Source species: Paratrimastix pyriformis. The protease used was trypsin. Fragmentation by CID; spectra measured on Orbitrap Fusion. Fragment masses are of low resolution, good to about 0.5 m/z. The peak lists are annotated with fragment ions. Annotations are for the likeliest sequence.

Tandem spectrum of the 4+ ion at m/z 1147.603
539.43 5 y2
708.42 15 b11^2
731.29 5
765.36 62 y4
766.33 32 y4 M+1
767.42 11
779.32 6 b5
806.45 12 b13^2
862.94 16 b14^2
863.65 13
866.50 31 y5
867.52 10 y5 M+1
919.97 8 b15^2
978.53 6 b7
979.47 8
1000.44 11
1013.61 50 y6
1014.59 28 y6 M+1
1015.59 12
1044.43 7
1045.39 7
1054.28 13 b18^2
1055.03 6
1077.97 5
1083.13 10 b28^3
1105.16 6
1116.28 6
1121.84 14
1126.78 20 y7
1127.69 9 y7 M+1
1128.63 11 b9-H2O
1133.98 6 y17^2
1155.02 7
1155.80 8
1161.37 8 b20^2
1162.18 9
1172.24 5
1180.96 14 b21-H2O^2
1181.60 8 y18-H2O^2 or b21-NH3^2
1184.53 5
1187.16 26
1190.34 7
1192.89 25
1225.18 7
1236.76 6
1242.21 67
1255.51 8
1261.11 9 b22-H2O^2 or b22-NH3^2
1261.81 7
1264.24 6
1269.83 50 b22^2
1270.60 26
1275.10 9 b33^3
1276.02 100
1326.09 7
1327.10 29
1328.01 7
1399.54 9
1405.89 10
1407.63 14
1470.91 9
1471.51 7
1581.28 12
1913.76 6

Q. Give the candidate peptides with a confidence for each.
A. (+229.16)-LHALDAQPALRPVINGPNTLGC(+57.02)IC(+57.02)QGYSNTIFTPEYK(+229.16) (very strong)